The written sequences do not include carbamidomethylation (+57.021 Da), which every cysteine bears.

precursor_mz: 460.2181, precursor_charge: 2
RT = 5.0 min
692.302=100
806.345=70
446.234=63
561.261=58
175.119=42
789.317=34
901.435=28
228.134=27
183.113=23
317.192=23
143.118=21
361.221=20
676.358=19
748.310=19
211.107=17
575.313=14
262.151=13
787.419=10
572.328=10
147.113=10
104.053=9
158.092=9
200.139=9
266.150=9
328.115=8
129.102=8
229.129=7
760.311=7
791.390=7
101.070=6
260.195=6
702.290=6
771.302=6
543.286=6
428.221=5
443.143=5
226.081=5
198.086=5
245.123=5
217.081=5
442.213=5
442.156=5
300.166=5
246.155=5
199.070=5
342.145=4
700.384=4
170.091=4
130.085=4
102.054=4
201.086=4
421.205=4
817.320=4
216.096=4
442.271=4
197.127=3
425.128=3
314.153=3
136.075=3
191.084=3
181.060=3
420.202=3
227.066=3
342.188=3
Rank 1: LNMDEAAR [very strong]
Mods: none; Elemental formula: C36H62N12O14S; Calculated monoisotopic mass: 918.4229 Da; Precursor error: -1.4 ppm; Explained intensity: 58%; Cleavages seen: 7 of 7; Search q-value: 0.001; Precursor neutral mass: 918.422 Da
Fragment matches:
102.054 Imm-E
104.053 Imm-M
158.092 y1-NH3
175.119 y1
200.139 a2
201.086 internal EA
211.107 b2-NH3
228.134 b2
229.129 y2-NH3
246.155 y2
300.166 y3-NH3
317.192 y3
342.145 b3-NH3
428.221 y4-H2O
446.234 y4
561.261 y5
692.302 y6
789.317 y7-NH3
806.345 y7

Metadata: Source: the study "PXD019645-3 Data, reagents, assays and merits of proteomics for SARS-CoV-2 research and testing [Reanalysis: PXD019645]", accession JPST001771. The sample: material: cells. Enzyme: trypsin. These spectra were measured on Orbitrap Fusion Lumos.